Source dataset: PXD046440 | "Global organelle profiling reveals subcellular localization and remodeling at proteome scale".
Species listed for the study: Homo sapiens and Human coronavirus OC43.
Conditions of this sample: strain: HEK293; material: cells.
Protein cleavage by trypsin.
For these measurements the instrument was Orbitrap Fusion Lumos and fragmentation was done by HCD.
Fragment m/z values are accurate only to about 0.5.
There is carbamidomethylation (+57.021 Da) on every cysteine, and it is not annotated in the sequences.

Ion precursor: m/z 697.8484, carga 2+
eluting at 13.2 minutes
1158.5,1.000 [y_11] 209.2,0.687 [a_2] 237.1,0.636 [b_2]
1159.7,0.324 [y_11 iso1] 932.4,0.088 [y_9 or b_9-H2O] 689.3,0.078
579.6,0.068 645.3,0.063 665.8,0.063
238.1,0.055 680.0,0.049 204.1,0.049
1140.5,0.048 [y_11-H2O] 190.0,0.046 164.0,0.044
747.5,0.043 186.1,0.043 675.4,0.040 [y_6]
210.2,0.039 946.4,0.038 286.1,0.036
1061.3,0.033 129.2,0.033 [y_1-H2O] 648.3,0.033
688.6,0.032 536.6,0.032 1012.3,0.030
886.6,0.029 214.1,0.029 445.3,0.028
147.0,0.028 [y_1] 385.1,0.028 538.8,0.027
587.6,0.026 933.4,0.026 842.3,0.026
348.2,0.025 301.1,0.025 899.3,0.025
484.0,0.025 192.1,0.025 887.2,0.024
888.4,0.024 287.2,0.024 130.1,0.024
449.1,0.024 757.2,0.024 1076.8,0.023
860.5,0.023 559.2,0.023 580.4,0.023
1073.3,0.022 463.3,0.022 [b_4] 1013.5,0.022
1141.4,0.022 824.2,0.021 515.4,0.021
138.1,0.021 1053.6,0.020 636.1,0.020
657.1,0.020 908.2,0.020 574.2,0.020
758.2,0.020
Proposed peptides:
  HVPEGAETEQGLK, probability 95%
  HVPEGAETEQLGK, probability 5%
Formula: C59H95N17O22; Precursor error: -1.1 ppm; Share of listed intensity explained: 63%; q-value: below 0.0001; Species: Homo sapiens; Residues the ladder does not order: H1-V2, P3-E4, G5-E7, T8-L12